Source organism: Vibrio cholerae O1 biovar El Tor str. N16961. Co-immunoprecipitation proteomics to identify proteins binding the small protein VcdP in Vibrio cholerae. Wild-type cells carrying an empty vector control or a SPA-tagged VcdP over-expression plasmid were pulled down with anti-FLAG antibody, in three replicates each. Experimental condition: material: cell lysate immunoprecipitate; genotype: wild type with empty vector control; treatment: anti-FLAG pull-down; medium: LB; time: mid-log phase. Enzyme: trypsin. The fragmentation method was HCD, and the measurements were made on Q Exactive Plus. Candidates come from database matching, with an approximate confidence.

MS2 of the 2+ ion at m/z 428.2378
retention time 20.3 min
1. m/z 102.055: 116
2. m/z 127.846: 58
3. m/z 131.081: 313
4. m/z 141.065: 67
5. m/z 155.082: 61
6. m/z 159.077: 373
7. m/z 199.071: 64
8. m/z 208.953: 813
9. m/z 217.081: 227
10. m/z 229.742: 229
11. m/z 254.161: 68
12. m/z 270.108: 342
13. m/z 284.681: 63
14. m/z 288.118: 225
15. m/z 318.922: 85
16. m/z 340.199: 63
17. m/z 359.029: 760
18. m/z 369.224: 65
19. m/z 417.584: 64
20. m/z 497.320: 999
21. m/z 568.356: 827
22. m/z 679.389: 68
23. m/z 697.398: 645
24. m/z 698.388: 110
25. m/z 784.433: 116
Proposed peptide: ASEAPRPK (confident, 99%)
PTMs: none | Molecular formula: C36H62N12O12 | Bond coverage: 4 of 7 | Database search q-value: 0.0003 | Protein: Transcription termination/antitermination protein NusG (nusG, Q9KV35) | Species: Vibrio cholerae | Observed mass: 854.461 Da | Stretches of unproven order: P5-K8
Identified fragments:
| m/z | ion |
|---|---|
| 497.320 | y4+ |
| 568.356 | y5+ |
| 284.681 | y5++ |
| 697.398 | y6+ |
| 784.433 | y7+ |
| 159.077 | b2+ |
| 288.118 | b3+ |
| 679.389 | y6-H2O+ |
| 340.199 | y6-H2O++ |
| 141.065 | b2-H2O+ |
| 270.108 | b3-H2O+ |
| 131.081 | a2+ |
| 199.071 | internal-SE-H2O |
| 217.081 | internal-SE |
| 254.161 | internal-PR |
| 102.055 | immonium E |